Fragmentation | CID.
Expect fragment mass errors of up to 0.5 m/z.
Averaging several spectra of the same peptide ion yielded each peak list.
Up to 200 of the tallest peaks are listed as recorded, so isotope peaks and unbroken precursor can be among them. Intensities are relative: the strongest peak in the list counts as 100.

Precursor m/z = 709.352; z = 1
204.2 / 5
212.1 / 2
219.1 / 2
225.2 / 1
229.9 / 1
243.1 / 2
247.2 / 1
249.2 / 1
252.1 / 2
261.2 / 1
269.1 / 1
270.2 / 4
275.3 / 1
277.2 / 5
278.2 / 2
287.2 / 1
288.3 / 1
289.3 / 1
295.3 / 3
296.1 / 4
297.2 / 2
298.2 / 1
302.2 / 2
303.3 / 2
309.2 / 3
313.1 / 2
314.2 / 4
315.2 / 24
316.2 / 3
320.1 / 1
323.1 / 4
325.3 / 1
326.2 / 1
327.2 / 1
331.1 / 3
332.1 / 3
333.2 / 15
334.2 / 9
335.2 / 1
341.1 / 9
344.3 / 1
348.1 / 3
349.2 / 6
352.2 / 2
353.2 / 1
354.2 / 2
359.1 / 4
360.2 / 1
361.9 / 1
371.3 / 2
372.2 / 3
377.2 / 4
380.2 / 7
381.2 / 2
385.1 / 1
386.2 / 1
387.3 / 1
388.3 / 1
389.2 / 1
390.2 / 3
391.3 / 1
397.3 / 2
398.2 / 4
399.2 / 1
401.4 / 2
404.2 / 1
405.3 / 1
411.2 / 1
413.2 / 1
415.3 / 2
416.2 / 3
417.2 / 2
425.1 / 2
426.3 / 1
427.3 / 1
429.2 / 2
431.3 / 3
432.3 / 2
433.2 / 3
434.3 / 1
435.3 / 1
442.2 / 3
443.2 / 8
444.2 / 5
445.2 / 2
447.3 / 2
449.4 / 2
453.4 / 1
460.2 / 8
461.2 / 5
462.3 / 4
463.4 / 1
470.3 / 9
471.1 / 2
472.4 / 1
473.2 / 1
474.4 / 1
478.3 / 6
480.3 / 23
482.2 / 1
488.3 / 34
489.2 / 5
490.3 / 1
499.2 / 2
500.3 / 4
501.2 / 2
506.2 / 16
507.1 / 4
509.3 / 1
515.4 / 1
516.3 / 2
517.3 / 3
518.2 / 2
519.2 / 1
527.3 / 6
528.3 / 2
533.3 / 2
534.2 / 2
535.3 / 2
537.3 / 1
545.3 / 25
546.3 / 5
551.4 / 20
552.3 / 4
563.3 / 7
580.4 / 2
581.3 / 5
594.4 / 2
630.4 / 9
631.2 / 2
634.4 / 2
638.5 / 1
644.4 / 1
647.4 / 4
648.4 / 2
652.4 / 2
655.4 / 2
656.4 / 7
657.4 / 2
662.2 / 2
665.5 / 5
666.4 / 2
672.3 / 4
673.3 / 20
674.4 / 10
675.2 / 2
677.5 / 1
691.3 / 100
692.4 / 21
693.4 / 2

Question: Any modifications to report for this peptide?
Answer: None to report.

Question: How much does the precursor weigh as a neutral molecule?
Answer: Result 708.345 Da; calc: (m/z − 1.00728) × 1.

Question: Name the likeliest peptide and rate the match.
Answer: GTAFEGK [99%]

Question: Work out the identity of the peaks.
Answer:
* 333.2 = y3
* 480.3 = y4
* 551.4 = y5
* 506.2 = b5
* 315.2 = y3-H2O
* 488.3 = b5-H2O
* 545.3 = b6-H2O
* 691.3 = parent-H2O
* 489.2 = b5-H2O M+1
* 507.1 = b5 M+1
* 546.3 = b6-H2O M+1
* 552.3 = y5 M+1

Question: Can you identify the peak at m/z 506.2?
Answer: m/z 506.2 is b5: the first 5 residues (GTAFE), charge 1+.